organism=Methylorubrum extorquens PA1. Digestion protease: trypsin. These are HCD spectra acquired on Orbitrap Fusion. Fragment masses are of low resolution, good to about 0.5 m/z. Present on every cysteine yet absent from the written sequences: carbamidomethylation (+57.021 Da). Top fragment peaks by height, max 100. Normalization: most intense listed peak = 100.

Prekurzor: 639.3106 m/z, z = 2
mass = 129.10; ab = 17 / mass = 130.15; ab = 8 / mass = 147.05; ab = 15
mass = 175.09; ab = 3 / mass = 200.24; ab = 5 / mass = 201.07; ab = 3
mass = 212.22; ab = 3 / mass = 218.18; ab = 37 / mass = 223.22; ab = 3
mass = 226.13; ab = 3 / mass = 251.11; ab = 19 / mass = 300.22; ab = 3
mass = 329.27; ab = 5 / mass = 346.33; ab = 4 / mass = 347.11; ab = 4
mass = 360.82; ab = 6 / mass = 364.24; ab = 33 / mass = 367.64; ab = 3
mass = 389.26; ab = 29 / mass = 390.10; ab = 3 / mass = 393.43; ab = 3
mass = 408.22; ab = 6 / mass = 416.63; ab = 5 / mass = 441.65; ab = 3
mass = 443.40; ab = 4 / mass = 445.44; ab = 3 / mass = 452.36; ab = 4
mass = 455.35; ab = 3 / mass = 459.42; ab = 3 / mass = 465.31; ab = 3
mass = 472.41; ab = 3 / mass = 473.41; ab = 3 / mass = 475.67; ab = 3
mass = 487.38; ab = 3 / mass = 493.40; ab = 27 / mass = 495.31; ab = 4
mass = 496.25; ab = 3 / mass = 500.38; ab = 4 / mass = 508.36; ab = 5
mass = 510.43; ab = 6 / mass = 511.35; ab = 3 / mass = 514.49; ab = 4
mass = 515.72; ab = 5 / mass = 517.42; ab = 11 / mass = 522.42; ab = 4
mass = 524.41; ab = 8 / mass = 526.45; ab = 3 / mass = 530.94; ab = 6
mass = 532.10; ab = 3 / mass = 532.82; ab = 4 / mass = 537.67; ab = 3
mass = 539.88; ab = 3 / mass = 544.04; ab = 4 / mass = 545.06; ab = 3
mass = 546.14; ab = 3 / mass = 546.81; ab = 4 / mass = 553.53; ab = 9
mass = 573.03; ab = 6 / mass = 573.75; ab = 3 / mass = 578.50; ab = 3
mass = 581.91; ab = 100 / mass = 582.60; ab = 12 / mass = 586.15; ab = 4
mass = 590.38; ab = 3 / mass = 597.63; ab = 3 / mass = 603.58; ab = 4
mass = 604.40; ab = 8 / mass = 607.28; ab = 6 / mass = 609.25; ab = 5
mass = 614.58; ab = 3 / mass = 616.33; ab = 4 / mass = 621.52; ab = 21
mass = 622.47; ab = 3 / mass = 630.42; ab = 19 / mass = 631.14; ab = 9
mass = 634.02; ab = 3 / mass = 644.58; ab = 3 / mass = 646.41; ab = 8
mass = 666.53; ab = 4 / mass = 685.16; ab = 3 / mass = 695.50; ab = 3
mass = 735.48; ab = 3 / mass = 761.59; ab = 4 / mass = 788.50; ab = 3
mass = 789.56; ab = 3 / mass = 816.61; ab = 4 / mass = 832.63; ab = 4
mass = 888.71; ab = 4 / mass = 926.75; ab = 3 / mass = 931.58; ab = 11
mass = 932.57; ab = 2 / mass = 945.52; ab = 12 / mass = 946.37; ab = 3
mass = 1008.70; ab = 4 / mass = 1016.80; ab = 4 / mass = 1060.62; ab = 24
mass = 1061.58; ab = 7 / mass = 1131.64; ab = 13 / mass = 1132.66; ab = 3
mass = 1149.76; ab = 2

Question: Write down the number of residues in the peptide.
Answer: Length: 12 residues.

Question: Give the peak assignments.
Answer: 147.05 [y(1) +K], 218.18 [y(2) +A], 517.42 [y(5) +AVE], 788.50 [y(7) +RD], 1008.70 [y(9) +GY], 553.53 [y(10)++ +P], 581.91 [y(11)++ +G], 646.41 [b(6)], 931.58 [b(9) +DAV], 1060.62 [b(10) +E], 1131.64 [b(11) +A], 200.24 [y(2)-H2O], 329.27 [y(3)-H2O], 500.38 [y(5)-NH3], 630.42 [precursor-H2O++], 932.57 [b(9) isotope], 1061.58 [b(10) isotope], 1132.66 [b(11) isotope]

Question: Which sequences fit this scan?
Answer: DGPGYRDAVEAK
Confidence in the match: 99%
Also possible: none

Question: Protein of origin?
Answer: Chemotaxis protein (BK022_06530, A0A1S1P9M2), residues 84 to 95.